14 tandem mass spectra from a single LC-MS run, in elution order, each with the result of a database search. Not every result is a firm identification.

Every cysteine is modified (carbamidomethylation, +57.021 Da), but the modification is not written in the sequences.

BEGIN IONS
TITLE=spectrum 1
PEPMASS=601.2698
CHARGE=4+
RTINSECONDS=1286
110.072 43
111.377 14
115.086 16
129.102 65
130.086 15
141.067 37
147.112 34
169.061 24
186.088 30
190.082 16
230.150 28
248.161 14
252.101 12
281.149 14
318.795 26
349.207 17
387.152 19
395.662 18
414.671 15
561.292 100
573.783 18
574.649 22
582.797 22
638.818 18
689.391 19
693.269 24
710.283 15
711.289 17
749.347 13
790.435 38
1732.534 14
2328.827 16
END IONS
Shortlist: {"ANSEHNGPMDGQSGTETKPDTTK": "very likely, 90%"}
Error: +2.0 ppm; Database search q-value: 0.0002; Residues whose order the peaks leave open: A1-N2, S3-G7, P8-Q12, S13-E16, P19-D20
Peak assignments:
- 110.07: immonium H
- 129.10: y1-H2O
- 130.09: y1-NH3
- 147.11: y1
- 169.06: b2-NH3
- 186.09: b2
- 230.15: y2-H2O
- 248.16: y2
- 281.15: y5^2+
- 349.21: y3
- 395.66: b8-NH3^2+
- 561.29: y5
- 573.78: y11-H2O^2+
- 582.80: y11^2+
- 689.39: y6
- 693.27: b7-NH3
- 710.28: b7
- 790.44: y7

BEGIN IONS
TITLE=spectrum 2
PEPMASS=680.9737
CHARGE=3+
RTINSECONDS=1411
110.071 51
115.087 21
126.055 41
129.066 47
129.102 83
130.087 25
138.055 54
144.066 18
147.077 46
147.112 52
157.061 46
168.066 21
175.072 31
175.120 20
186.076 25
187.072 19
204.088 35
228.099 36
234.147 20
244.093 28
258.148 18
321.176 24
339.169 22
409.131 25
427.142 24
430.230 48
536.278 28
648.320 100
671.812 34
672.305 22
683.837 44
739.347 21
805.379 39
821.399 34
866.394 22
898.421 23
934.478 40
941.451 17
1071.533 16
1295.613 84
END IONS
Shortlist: {"SSAGEDQAPQEERPEPGEK": "very likely, 90%"}
Error: -1.9 ppm; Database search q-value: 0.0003; Residues whose order the peaks leave open: G4-E5, D6-Q7, P9-E11, E12-E15, P16-E18
Peak assignments:
- 129.07: int AG
- 129.10: y1-H2O
- 130.09: y1-NH3
- 147.08: a2
- 147.11: y1
- 157.06: b2-H2O
- 175.07: b2
- 187.07: int GE
- 228.10: b3-H2O
- 244.09: int DQ
- 258.15: y2-H2O
- 430.23: y4
- 648.32: y11^2+
- 683.84: y12^2+
- 739.35: y13-NH3^2+
- 805.38: y14^2+
- 898.42: y16^2+
- 941.45: y8
- 1295.61: y11

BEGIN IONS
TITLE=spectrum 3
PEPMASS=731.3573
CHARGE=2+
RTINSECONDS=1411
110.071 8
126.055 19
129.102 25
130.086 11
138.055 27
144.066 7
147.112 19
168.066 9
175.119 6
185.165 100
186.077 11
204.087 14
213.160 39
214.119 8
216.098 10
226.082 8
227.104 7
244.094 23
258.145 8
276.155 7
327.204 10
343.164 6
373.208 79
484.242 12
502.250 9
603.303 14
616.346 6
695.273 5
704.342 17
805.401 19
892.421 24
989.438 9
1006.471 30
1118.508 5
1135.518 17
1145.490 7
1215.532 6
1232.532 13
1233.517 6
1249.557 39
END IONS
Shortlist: {"IVNENSTTTEPEK": "near certain, 99%"}
Error: +0.4 ppm; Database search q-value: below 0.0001; Residues whose order the peaks leave open: I1-V2
Peak assignments:
- 129.10: y1-H2O
- 130.09: y1-NH3
- 147.11: y1
- 185.17: a2
- 213.16: b2
- 214.12: int VN
- 216.10: int NE-CO
- 226.08: int NE-H2O
- 227.10: int EP
- 244.09: int NE
- 258.15: y2-H2O
- 276.16: y2
- 327.20: b3
- 343.16: int VNE
- 373.21: y3
- 484.24: y4-H2O
- 502.25: y4
- 603.30: y5
- 704.34: y6
- 805.40: y7
- 892.42: y8
- 989.44: y9-NH3
- 1006.47: y9
- 1135.52: y10
- 1232.53: y11-NH3
- 1249.56: y11

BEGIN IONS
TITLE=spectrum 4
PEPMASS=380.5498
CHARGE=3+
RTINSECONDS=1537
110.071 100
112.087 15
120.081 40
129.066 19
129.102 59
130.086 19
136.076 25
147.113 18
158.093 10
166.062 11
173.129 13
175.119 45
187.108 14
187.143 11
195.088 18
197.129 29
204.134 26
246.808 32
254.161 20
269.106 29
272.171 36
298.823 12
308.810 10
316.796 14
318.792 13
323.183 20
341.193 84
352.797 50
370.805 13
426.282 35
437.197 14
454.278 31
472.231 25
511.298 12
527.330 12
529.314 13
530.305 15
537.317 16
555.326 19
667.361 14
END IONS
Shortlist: {"RPSLTIMHGK": "near certain, 99%"}
Error: -0.5 ppm; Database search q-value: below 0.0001; Residues whose order the peaks leave open: R1-P2, M7-H8
Peak assignments:
- 110.07: immonium H
- 112.09: immonium R-NH3
- 129.10: y1-H2O
- 130.09: y1-NH3
- 147.11: y1
- 187.11: y2-NH3
- 204.13: y2
- 254.16: b2
- 323.18: b3-H2O
- 341.19: b3
- 426.28: a4
- 454.28: b4
- 472.23: y4
- 527.33: a5
- 537.32: b5-H2O
- 555.33: b5

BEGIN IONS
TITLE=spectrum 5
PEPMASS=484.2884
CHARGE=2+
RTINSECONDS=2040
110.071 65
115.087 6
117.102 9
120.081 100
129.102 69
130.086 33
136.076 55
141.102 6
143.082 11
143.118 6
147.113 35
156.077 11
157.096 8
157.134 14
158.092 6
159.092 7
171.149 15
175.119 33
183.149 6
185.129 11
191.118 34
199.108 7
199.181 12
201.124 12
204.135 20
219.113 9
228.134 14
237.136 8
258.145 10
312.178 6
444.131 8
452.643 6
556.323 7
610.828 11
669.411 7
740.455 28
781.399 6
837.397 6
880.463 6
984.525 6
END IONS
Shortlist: {"VQALNGPLR": "very likely, 90%"}
Error: +1.2 ppm; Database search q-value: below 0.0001; Residues whose order the peaks leave open: V1-Q2, N5-L8
Peak assignments:
- 158.09: y1-NH3
- 175.12: y1
- 228.13: b2
- 556.32: y5
- 669.41: y6
- 740.46: y7

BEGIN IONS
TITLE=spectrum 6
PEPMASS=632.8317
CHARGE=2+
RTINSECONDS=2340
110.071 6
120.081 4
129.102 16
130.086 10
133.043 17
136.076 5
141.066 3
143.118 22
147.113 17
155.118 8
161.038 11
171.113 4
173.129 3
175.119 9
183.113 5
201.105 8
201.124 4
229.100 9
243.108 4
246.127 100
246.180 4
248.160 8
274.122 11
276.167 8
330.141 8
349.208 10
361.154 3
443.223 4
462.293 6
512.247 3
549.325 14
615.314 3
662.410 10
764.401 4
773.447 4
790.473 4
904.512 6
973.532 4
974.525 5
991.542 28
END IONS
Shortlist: {"CISNQLSLTTK": "near certain, 99%"}
Error: -0.3 ppm; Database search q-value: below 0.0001; Residues whose order the peaks leave open: C1-I2
Peak assignments:
- 129.10: y1-H2O
- 130.09: y1-NH3
- 133.04: a1
- 147.11: y1
- 173.13: int IS-CO
- 183.11: int IS-H2O
- 201.12: int IS
- 243.11: int NQ
- 246.13: a2
- 248.16: y2
- 274.12: b2
- 330.14: int SNQ
- 349.21: y3
- 361.15: b3
- 443.22: int ISNQ
- 462.29: y4
- 549.33: y5
- 662.41: y6
- 773.45: y7-NH3
- 790.47: y7
- 904.51: y8
- 973.53: y9-H2O
- 974.53: y9-NH3
- 991.54: y9

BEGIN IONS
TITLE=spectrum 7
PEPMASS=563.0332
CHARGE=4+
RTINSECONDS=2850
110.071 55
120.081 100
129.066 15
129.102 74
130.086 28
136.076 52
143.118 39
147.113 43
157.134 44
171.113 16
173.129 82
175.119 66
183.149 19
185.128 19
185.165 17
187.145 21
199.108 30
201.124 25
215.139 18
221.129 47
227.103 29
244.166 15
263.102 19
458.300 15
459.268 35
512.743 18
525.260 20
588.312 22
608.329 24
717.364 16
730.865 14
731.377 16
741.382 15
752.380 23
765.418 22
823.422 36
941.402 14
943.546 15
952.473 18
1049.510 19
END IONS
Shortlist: {"TFTGEHVLALMPEAGSPQHAR": "very likely, 90%"}
Error: -1.0 ppm; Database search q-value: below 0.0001; Residues whose order the peaks leave open: T1-M11, G15-S16, P17-A20
Peak assignments:
- 110.07: immonium H
- 120.08: immonium F
- 175.12: y1
- 221.13: a2
- 525.26: y10^2+
- 608.33: y5
- 730.87: y14-NH3^2+
- 752.38: y7
- 823.42: y8
- 952.47: y9
- 1049.51: y10

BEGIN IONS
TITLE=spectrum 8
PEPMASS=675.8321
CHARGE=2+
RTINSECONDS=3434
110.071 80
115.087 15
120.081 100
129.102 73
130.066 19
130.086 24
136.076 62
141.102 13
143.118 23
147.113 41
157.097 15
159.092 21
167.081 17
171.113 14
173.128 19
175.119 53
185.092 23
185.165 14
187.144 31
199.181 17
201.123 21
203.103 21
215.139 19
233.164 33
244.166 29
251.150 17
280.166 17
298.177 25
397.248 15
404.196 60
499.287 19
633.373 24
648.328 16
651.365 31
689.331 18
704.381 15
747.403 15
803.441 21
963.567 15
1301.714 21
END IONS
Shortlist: {"IFNTWLGDPCK": "very likely, 90%"}
Error: +4.3 ppm; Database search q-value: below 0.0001; Residues whose order the peaks leave open: I1-W5, L6-D8, P9-C10
Peak assignments:
- 120.08: immonium F
- 129.10: y1-H2O
- 130.09: y1-NH3
- 147.11: y1
- 159.09: immonium W
- 233.16: a2
- 404.20: y3
- 689.33: y6

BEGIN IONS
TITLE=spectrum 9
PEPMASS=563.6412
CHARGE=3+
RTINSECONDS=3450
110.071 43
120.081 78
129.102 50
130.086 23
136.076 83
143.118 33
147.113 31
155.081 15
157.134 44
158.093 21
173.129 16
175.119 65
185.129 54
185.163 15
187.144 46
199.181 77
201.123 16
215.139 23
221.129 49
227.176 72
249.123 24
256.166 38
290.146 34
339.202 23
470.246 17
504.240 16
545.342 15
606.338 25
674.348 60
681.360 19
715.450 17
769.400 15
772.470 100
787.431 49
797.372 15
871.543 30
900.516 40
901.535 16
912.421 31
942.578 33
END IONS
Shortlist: {"KYTEIIATYFQGVR": "toss-up, 60%"}
Peak assignments:
- 120.08: immonium F
- 136.08: immonium Y
- 158.09: y1-NH3
- 175.12: y1
- 504.24: b4-H2O
- 606.34: y5
- 769.40: y6
Probable second peptide in the scan: ALAVGGLGSIIR/2 at m/z 563.85, with b2 185.13, b3 256.17, y5 545.34, y7 715.45, y8 772.47, y10 942.58

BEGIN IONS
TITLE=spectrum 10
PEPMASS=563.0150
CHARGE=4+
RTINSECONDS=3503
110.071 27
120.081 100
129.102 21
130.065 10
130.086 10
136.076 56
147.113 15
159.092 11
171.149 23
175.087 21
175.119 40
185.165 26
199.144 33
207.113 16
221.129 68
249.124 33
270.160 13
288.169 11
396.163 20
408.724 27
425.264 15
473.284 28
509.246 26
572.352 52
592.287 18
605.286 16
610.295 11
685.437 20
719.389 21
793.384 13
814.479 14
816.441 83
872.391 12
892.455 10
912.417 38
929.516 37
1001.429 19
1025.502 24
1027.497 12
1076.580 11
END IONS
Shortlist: {"WGDEVEYMLVSFDHEHKK": "toss-up, 60%"}
Peak assignments:
- 110.07: immonium H
- 120.08: immonium F
- 129.10: y1-H2O
- 130.09: y1-NH3
- 136.08: immonium Y
- 147.11: y1
- 159.09: immonium W
- 793.38: y6
- 1027.50: y8

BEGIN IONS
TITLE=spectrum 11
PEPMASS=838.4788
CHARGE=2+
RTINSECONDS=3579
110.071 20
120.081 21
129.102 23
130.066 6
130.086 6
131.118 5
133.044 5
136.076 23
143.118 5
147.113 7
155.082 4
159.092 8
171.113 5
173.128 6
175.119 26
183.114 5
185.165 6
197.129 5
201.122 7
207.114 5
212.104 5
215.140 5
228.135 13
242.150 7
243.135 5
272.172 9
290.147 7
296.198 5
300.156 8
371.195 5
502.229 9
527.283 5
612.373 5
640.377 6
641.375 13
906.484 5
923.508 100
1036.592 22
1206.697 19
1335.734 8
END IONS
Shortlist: {"AGVLEGLLPGQPQAVAR": "near certain, 99%"}
Error: +0.8 ppm; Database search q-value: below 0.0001; Residues whose order the peaks leave open: A1-V3, P9-Q11, P12-A16
Peak assignments:
- 143.12: int GL-CO
- 155.08: int PG
- 171.11: int GL
- 175.12: y1
- 215.14: int LE-CO
- 228.14: b3
- 242.15: int AVA
- 243.14: int LE
- 300.16: int LEG
- 527.28: b6
- 641.38: y6
- 906.48: y9-NH3
- 923.51: y9
- 1036.59: y10
- 1206.70: y12
- 1335.73: y13

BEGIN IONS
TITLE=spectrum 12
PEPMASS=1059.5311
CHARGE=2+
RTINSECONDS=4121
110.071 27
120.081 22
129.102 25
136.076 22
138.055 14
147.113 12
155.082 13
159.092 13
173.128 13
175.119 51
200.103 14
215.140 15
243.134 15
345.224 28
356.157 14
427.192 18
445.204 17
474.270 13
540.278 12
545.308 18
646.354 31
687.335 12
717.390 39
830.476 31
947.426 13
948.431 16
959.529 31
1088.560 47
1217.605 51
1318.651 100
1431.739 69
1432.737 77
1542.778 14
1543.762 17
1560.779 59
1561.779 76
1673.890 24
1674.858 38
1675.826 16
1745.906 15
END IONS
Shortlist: {"GAASSALELTEEELATAEAVR": "near certain, 99%"}
Error: -0.5 ppm; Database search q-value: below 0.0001; Residues whose order the peaks leave open: G1-A3, S4-A6, A19-V20
Peak assignments:
- 175.12: y1
- 200.10: b3
- 215.14: int LT
- 243.13: int LE
- 345.22: y3
- 356.16: b5-H2O
- 427.19: b6-H2O
- 445.20: b6
- 474.27: y4
- 540.28: b7-H2O
- 545.31: y5
- 646.35: y6
- 687.34: b8
- 717.39: y7
- 830.48: y8
- 1088.56: y10
- 1217.61: y11
- 1318.65: y12
- 1431.74: y13
- 1432.74: y13 13C
- 1542.78: y14-H2O
- 1543.76: y14-NH3
- 1560.78: y14
- 1561.78: y14 13C

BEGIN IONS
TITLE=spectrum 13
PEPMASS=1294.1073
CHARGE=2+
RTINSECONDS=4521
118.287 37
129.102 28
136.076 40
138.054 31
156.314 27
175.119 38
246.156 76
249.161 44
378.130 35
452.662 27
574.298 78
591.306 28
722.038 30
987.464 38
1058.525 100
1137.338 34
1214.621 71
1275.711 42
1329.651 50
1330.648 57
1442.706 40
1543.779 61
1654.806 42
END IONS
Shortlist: {"IYDDDFFQTLDGVANALDNVDAR": "very likely, 90%"}
Error: +4.9 ppm; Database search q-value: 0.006; Residues whose order the peaks leave open: I1-Q8, G12-V13, A14-D18, N19-D21
Peak assignments:
- 136.08: immonium Y
- 175.12: y1
- 246.16: y2
- 249.16: a2
- 378.13: int DDF
- 574.30: y5
- 1058.53: y10
- 1214.62: y12
- 1329.65: y13
- 1330.65: y13 13C
- 1442.71: y14
- 1543.78: y15
- 1654.81: y16-NH3

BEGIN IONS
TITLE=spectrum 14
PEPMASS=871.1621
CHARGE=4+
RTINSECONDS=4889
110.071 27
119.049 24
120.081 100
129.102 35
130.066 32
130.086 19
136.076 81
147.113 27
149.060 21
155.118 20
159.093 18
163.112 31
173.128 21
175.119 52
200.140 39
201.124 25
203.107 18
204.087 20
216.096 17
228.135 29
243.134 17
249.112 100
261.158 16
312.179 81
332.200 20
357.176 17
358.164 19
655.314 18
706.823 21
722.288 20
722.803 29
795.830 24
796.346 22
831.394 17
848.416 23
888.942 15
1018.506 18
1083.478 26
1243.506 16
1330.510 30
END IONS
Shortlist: {"NLELTNYLEDIEIFALFISCMCHDLDHR": "very likely, 90%"}
Error: +1.2 ppm; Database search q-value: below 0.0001; Residues whose order the peaks leave open: N1-L2, L4-Y7, L8-L16, F17-I18, S19-H23, D24-D26
Peak assignments:
- 110.07: immonium H
- 120.08: immonium F
- 136.08: immonium Y
- 173.13: int IS-CO
- 175.12: y1
- 200.14: a2
- 201.12: int IS
- 216.10: int TN
- 228.14: b2
- 243.13: int LE
- 261.16: int IF
- 312.18: y2
- 332.20: int IFA
- 357.18: b3
- 358.16: int LED
- 655.31: y5
- 795.83: y12^2+
- 831.39: b7-NH3
- 848.42: b7
- 1330.51: y10

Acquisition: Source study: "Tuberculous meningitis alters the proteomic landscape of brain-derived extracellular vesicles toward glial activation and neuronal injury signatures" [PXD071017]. Organism of origin: Oryctolagus cuniculus. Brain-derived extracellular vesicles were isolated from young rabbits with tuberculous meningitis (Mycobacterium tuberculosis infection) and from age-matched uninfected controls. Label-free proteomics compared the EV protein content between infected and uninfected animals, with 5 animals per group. Sample details: material: brain-derived extracellular vesicles. Protease used: trypsin. Source instrument: Orbitrap Exploris 240.